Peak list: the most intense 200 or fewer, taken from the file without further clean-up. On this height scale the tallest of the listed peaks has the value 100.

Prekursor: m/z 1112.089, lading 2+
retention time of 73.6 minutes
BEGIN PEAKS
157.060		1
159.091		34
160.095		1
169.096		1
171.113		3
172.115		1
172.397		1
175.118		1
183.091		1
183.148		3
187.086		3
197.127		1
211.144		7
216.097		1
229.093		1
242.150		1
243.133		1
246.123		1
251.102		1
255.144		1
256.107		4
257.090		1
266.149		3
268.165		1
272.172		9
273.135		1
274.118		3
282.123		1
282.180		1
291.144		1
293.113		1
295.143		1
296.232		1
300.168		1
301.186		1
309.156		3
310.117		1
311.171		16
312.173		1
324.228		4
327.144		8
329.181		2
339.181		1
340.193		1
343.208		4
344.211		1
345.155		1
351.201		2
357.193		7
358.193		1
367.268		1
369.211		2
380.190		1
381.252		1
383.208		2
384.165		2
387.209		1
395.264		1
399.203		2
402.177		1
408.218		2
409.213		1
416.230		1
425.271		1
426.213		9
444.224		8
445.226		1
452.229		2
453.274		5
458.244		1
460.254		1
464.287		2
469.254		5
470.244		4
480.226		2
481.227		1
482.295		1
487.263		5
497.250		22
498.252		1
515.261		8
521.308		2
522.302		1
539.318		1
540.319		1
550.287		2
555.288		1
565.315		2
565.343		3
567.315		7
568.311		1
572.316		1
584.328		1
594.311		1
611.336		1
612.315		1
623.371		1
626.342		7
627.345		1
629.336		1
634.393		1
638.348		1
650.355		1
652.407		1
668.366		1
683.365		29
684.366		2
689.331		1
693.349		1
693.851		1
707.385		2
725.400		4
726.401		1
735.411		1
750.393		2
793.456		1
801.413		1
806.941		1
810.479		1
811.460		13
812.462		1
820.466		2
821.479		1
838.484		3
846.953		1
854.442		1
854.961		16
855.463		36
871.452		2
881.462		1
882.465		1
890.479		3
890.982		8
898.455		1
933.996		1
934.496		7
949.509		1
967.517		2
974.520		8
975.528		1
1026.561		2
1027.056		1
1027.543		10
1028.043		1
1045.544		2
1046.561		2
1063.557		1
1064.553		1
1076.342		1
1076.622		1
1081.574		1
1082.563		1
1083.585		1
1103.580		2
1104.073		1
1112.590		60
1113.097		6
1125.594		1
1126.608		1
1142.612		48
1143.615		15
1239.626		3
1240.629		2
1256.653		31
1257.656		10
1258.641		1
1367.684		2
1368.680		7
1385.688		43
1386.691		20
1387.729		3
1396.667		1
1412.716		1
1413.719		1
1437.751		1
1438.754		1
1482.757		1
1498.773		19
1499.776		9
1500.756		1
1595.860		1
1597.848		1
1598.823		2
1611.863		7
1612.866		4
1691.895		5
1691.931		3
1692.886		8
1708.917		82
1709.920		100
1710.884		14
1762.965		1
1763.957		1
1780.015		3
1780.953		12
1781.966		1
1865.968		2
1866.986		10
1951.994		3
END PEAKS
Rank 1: GIWSAPLIENPAYKGPWAPR (0.99)
PTMs: none; Calculated monoisotopic mass: 2222.1637 Da; Matched intensity: 72%; Bond coverage: 17 of 19; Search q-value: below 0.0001; Order not fixed by the main ion series: P11-A12, P16-W17
Assigned peaks: 175.118 is y1 | 272.172 is y2 | 343.208 is y3 | 626.342 is y5 | 683.365 is y6 | 811.460 is y7 | 974.520 is y8 | 1142.612 is y10 | 1256.653 is y11 | 1385.688 is y12 | 693.349 is y12 2+ | 1498.773 is y13 | 1611.863 is y14 | 1708.917 is y15 | 854.961 is y15 2+ | 890.479 is y16 2+ | 1866.986 is y17 | 933.996 is y17 2+ | 1083.585 is y19 2+ | 171.113 is b2 | 357.193 is b3 | 444.224 is b4 | 515.261 is b5 | 612.315 is b6 | 725.400 is b7 | 838.484 is b8 | 967.517 is b9 | 1081.574 is b10 | 1412.716 is b13 | 1597.848 is b15 | 1951.994 is b18 | 255.144 is y2-NH3 | 1125.594 is y10-NH3 | 1239.626 is y11-NH3 | 1367.684 is y12-H2O | 1368.680 is y12-NH3 | 1691.895 is y15-NH3 | 339.181 is b3-H2O | 426.213 is b4-H2O | 497.250 is b5-H2O | 594.311 is b6-H2O | 707.385 is b7-H2O | 820.466 is b8-H2O | 949.509 is b9-H2O | 1063.557 is b10-H2O | 416.230 is a4 | 487.263 is a5 | 1103.580 is precursor-NH3 2+ | 169.096 is int(AP) | 183.148 is int(PL-CO) | 211.144 is int(PL) | 243.133 is int(IE) | 246.123 is int(WS-CO) | 256.107 is int(WS-H2O) | 274.118 is int(WS) | 282.180 is int(APL) | 300.168 is int(IW) | 324.228 is int(PLI) | 327.144 is int(WSA-H2O) | 345.155 is int(WSA) | 369.211 is int(SAPL) | 395.264 is int(APLI) | 452.229 is int(PWAP) | 460.254 is int(PAYK) | 469.254 is int(KGPW) | 567.315 is int(PLIEN) | 159.091 is imm W | 160.095 is imm W M+1 | 172.115 is b2 M+1 | 344.211 is y3 M+1 | 358.193 is b3 M+1 | 445.226 is b4 M+1 | 498.252 is b5-H2O M+1 | 627.345 is y5 M+1 | 684.366 is y6 M+1 | 726.401 is b7 M+1 | 812.462 is y7 M+1 | 975.528 is y8 M+1 | 1064.553 is b10-H2O M+1 | 1104.073 is precursor-NH3 2+ M+1 | 1143.615 is y10 M+1 | 1240.629 is y11-NH3 M+1 | 1257.656 is y11 M+1 | 1386.691 is y12 M+1 | 1413.719 is b13 M+1 | 1499.776 is y13 M+1 | 1612.866 is y14 M+1 | 1692.886 is y15-NH3 M+1 | 1709.920 is y15 M+1

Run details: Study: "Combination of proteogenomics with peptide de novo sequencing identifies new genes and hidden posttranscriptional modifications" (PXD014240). Origin (species): Sordaria macrospora. Sample conditions: strain: R19027 (wild type); genotype: wild type; genome: PRJNA391581; material: mycelium; time: 7 days; medium: BMM liquid medium; method: trypsin digestion, pH 8. Digestion of the proteins employed trypsin.